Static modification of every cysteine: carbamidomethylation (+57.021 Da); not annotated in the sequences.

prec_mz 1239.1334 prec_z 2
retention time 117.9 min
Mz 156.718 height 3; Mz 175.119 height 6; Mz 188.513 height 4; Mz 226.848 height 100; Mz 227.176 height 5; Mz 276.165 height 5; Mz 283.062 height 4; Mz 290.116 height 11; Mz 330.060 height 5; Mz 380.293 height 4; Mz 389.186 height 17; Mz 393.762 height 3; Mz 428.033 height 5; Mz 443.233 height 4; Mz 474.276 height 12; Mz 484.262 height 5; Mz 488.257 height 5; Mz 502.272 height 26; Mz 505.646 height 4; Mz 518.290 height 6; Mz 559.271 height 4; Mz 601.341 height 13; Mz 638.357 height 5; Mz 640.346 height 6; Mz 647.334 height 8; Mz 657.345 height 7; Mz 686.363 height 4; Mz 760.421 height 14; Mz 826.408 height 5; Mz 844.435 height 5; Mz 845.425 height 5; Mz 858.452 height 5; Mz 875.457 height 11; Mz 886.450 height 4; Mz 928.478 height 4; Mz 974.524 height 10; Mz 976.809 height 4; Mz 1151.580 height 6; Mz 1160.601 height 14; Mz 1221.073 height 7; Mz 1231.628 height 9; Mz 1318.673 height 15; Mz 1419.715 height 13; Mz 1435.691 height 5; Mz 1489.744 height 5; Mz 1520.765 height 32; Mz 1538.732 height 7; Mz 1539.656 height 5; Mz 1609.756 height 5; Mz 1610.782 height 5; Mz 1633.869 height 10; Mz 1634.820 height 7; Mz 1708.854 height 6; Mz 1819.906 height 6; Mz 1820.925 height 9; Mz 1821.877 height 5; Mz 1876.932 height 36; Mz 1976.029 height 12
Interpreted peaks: [(1876.932, "y17"), (1520.765, "y13"), (502.272, "b5"), (389.186, "b4"), (1318.673, "y11"), (760.421, "y6"), (1160.601, "y9"), (1419.715, "y12"), (601.341, "b6"), (474.276, "a5"), (1976.029, "y18"), (290.116, "b3"), (875.457, "y7"), (1633.869, "y14"), (974.524, "y8"), (1231.628, "y10"), (647.334, "y5"), (1819.906, "y16"), (1151.580, "y21-17^2"), (518.290, "y4"), (175.119, "y1"), (640.346, "b7-18"), (826.408, "b9-18"), (484.262, "b5-18"), (844.435, "b9"), (276.165, "y2")]
Call: TGMVLVGGEITTSAWVDIEEITR (near certain)
PTMs: none | Molecular formula: C108H177N27O37S | Calculated mass: 2476.2519 Da | Cleavages seen: 18 of 22 | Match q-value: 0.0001 | Protein: S-adenosylmethionine synthase (metK, P0A819) | Organism: Escherichia coli

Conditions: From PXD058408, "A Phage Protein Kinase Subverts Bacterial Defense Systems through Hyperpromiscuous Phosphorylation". Species: Escherichia coli. Recorded for this sample: material: cells. Peptides were generated by digestion with trypsin. The data were collected using HCD fragmentation.